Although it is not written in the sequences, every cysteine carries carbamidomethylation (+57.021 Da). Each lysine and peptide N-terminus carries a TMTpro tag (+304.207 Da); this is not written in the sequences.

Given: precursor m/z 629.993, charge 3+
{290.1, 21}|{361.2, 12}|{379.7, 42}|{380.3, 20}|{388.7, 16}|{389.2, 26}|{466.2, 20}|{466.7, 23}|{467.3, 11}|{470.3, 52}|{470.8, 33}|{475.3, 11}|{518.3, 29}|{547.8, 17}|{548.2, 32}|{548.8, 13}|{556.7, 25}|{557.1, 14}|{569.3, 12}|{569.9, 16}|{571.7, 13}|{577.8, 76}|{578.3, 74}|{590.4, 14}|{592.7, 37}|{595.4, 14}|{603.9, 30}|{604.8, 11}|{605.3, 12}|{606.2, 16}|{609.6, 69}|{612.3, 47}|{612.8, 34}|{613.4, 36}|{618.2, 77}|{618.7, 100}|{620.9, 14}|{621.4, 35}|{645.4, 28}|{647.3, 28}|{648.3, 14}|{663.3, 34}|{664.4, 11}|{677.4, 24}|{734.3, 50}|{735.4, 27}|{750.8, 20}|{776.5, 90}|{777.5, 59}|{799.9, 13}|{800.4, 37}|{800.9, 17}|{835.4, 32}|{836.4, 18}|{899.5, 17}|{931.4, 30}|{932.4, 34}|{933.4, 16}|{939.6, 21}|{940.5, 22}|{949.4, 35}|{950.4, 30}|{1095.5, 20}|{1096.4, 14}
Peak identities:
- y2, 290.1
- y3, 389.2
- y4, 518.3
- y5, 647.3
- y6, 734.3
- y7, 835.4
- y8, 949.4
- y8^2, 475.3
- y9^2, 556.7
- b4, 663.3
- b5, 776.5
- b6, 939.6
- b8^2, 577.8
- b9^2, 621.4
- b12^2, 800.4
- y8-H2O, 931.4
- y9-NH3, 1095.5
- b4-H2O, 645.4
- b9-H2O^2, 612.3
- y5 M+1, 648.3
- b4 M+1, 664.4
- y6 M+1, 735.4
- y7 M+1, 836.4
- y9-NH3 M+1, 1096.4
Ranked matches:
1. ASLSLYNTSEEVDR, probability 99%
PTMs: only the fixed ones
Calculated monoisotopic mass: 1886.9546 Da
Order not fixed by the main ion series: A1-S4, D13-R14

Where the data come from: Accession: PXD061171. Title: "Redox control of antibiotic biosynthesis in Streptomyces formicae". Sample: Streptomyces formicae. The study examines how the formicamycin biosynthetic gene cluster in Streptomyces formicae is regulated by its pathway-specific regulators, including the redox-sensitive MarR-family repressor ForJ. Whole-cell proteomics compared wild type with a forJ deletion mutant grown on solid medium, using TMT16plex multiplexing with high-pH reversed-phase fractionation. Recorded for this sample: material: whole-cell biomass; medium: SFM agar; time: 5 days growth. The digest was prepared with trypsin. Acquisition: CID on Orbitrap Eclipse. Fragment m/z values are accurate only to about 0.5.